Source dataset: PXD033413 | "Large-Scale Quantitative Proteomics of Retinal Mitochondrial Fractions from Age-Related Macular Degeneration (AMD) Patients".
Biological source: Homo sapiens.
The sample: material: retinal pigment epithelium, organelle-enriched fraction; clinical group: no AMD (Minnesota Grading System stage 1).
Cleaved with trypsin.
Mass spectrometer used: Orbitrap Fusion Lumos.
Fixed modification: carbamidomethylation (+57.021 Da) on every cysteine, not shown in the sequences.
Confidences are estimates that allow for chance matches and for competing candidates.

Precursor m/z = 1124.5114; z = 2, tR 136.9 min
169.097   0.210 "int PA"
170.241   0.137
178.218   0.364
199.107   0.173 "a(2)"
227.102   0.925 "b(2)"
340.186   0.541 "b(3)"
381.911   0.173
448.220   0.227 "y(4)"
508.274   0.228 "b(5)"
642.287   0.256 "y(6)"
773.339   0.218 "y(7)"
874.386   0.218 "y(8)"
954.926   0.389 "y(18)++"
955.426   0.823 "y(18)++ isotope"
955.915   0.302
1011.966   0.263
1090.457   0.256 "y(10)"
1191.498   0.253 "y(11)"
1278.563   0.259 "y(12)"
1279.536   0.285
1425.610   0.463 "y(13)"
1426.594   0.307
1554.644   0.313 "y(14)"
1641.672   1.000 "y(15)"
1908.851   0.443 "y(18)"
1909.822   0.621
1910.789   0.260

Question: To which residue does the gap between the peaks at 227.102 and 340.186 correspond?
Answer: A difference of 113.084 is observed; it matches leucine or isoleucine (L/I), residue mass 113.084.

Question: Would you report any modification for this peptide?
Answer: Negative.

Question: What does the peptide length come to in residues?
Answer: It contains 21 residues.

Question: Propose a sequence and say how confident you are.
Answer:
  PELPAVSEFSTSETMGHSADR, 0.99

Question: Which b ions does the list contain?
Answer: b2, b3 and b5.

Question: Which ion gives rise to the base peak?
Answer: mz=1641.672; ion=y(15); description=the last 15 residues (SEFSTSETMGHSADR), charge 1+